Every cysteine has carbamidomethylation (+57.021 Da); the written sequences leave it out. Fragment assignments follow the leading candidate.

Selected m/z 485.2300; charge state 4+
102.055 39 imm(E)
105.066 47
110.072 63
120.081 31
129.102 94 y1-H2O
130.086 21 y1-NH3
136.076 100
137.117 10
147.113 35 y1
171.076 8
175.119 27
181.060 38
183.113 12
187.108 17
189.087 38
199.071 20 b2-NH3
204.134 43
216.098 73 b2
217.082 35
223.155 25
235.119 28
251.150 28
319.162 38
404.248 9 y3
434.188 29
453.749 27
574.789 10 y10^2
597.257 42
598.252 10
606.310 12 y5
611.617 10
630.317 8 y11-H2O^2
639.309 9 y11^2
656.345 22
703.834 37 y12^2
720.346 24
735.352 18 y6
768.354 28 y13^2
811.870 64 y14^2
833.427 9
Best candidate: SQVSEEEGKEVESDKEK as its M+1 isotope
Conf.: 0.90
Formula: C78H129N21O36
Theoretical neutral mass: 1935.8909 Da
Bond coverage: 10 of 16
From protein: Protein 4.1 (EPB41, P11171)
Protein's organism: Homo sapiens
Stretches of unproven order: S1-Q2, G8-V11, S13-D14, K15-E16

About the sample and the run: Organism(s): Homo sapiens. Experimental condition: material: prostate tissue, FFPE radical prostatectomy; method: Super-SILAC spike-in standard, Q Exactive; extract: whole cell protein extract, FASP digest, SAX fractionation. Proteolytic enzyme: trypsin. Fragmentation = HCD.